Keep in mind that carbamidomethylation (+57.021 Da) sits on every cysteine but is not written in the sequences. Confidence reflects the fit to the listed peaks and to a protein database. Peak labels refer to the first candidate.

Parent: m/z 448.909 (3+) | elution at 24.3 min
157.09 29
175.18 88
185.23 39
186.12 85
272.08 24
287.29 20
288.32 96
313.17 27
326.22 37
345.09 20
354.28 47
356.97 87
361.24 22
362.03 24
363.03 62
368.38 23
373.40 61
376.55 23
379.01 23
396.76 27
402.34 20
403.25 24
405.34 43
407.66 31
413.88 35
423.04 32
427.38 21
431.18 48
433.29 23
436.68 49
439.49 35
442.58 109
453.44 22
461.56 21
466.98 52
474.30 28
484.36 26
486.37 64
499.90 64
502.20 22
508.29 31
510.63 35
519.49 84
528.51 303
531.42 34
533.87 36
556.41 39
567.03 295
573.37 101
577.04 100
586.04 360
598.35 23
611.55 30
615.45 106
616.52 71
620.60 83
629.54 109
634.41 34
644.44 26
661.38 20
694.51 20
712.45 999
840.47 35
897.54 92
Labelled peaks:
ion	m/z
y1	175.18
y6^2 or b8-H2O^2	356.97
y3	373.40
y4	486.37
y9^2	499.90
y10-H2O^2	519.49
y10^2	528.51
b12-H2O^2 or y11-H2O^2	577.04
y11^2 or b12^2	586.04
y5	615.45
y12-H2O^2	620.60
y12^2	629.54
y6	712.45
y8	897.54
Top candidate: SSDGTGKPEIVVR
Match confidence: almost certain
Mods: none | Theoretical neutral mass: 1343.7045 Da | Intensity explained: 55% | Bonds covered: 9 of 12 | Neutral mass: 1343.705 Da | Order taken from the database: S2-D3, G6-K7

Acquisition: Experimental condition: run type: fraction series; organism: Candidatus Nanohaloarchaeum antarcticus with Halorubrum lacusprofundi (enrichment co-culture); material: cells (whole cell protein extract); extract: SDS-PAGE gel slice, in-gel trypsin digest; fraction: gel slice 95-175 kDa. Protease for the digest: trypsin. The instrument in this experiment was Orbitrap Fusion Lumos. Low-resolution MS/MS; allow 0.5 m/z on fragment masses.